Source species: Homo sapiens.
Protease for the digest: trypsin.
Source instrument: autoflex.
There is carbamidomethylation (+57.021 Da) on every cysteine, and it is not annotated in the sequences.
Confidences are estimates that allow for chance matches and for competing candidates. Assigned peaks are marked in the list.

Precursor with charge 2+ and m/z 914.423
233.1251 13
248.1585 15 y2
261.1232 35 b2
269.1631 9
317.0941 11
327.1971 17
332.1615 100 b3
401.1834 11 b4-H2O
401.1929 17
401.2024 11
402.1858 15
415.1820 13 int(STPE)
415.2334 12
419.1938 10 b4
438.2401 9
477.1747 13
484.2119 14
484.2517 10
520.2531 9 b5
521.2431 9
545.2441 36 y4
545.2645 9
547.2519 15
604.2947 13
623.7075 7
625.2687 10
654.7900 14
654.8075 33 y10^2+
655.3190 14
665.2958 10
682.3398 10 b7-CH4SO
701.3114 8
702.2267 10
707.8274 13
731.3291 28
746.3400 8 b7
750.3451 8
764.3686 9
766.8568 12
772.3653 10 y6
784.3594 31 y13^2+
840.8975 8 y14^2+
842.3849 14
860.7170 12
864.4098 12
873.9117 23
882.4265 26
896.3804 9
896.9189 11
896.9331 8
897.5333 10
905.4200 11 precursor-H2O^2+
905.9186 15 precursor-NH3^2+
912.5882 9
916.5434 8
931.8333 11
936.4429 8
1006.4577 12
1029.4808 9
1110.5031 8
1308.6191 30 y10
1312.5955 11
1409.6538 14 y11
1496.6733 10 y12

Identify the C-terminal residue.
K, lysine.

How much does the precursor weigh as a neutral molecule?
Neutral mass: 1826.831 Da; formula: (m/z − 1.00728) × 2.

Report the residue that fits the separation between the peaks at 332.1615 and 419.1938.
Peak-to-peak difference 87.0323; matches serine (S), residue mass 87.0320.

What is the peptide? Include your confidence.
M(ox)LASTPEFYQVCHTK (confidence 0.99)

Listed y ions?
y2, y4, y6, y10, y11, y12, y13 and y14.

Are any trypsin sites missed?
No site was missed.

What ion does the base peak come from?
The identity of the m/z 332.1615 peak is b3: the first 3 residues (MLA), charge 1+.

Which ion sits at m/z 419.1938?
m/z 419.1938 is due to b4, that is, the first 4 residues (MLAS), charge 1+.